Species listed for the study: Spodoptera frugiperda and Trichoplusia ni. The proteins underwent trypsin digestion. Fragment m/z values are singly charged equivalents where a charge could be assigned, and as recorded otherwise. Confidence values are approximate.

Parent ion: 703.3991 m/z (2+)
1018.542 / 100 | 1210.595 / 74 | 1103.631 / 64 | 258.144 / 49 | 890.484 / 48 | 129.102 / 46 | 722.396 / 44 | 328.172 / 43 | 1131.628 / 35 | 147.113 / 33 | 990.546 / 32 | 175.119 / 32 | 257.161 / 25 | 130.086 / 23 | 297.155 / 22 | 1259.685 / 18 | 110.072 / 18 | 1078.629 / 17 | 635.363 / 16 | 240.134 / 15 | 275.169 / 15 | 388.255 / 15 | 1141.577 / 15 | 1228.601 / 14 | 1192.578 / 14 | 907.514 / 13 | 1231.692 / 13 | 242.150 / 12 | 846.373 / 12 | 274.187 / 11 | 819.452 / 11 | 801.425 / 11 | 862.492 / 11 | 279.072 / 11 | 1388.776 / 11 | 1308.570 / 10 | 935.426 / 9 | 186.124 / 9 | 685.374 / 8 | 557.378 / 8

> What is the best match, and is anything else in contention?
  GNRPPLSPAQIQK, very strong

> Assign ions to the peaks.
* 129.102 = y1-H2O
* 130.086 = y1-NH3
* 147.113 = y1
* 242.150 = QI internal
* 257.161 = y2-H2O
* 258.144 = y2-NH3
* 275.169 = y2
* 297.155 = PAQ internal
* 328.172 = b3
* 388.255 = y3
* 635.363 = b6
* 722.396 = b7
* 819.452 = b8
* 862.492 = a9
* 890.484 = b9
* 990.546 = a10
* 1018.542 = b10
* 1078.629 = y10
* 1103.631 = a11
* 1131.628 = b11
* 1231.692 = a12
* 1259.685 = b12

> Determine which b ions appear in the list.
b3, b6, b7, b8, b9, b10, b11 and b12.